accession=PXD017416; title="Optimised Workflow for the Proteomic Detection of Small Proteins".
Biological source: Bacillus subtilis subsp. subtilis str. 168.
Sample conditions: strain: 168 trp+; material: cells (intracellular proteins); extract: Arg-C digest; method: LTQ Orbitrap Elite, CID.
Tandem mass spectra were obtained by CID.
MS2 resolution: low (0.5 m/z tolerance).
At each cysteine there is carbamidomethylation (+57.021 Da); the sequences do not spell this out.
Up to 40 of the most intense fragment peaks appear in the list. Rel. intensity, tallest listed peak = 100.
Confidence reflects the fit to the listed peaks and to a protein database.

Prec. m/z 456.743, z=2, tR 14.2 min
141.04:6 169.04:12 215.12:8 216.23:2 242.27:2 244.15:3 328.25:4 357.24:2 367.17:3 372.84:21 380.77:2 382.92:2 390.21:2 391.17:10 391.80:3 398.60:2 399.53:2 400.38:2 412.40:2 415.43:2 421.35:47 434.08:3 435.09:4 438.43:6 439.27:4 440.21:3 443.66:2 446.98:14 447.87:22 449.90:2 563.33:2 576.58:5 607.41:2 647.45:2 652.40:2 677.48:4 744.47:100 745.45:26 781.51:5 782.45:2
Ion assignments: 390.21 -> y3+ +EEI, 647.45 -> y5+ +TR, 744.47 -> y6+ +P, 372.84 -> y6++, 421.35 -> y7++ +P, 169.04 -> b2+ +AP, 367.17 -> b4+ +PT, 652.40 -> b6+ +RE, 781.51 -> b7+ +E, 391.17 -> b7++, 141.04 -> a2+, 447.87 -> prec-H2O++, 745.45 -> y6+ iso1, 782.45 -> b7+ iso1
Assignment: APPTREEI
Match probability: 99%
Modified residues: none; Theoretical neutral mass: 911.4712 Da; Bond coverage: 7 of 7; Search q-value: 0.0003; From protein: Aldo-keto reductase YhdN (yhdN, P80874); Protein positions: 324-331; Neutral mass: 911.471 Da; Cleavage: one end was not made by the enzyme; Order not shown by the fragments: none